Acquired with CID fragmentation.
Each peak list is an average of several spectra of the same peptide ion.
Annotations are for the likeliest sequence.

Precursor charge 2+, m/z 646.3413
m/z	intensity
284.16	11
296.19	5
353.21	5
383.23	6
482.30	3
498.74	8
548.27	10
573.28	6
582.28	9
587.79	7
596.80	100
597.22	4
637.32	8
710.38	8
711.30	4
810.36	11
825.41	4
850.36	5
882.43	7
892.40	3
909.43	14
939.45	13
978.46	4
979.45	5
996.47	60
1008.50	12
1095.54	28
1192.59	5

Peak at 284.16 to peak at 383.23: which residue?
The separation is 99.07, consistent with valine (V) at residue mass 99.07.

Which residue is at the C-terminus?
K = lysine.

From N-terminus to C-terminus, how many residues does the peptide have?
13 residues in total.

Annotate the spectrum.
ion	m/z
y2+	284.16
y3+	383.23
y4+	482.30
y6+	710.38
y7+	825.41
y8+	882.43
y9+	939.45
y10+	996.47
y10++	498.74
y11+	1095.54
y11++	548.27
y12+	1192.59
y12++	596.80
b3+	296.19
b4+	353.21
b7+	582.28
b9+	810.36
b10+	909.43
b11+	1008.50
b12++	573.28
y10-H2O+	978.46
y10-NH3+	979.45
y12-H2O++	587.79
b10-NH3+	892.40
parent-H2O++	637.32

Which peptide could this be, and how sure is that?
VPVGGGDNNVVHK
Confidence in the match: very high

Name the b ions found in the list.
b3, b4, b7, b9, b10, b11 and b12.

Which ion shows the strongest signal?
The m/z 596.80 peak is y12++, meaning the last 12 residues (PVGGGDNNVVHK), charge 2+.

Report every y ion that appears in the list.
y2, y3, y4, y6, y7, y8, y9, y10, y11 and y12.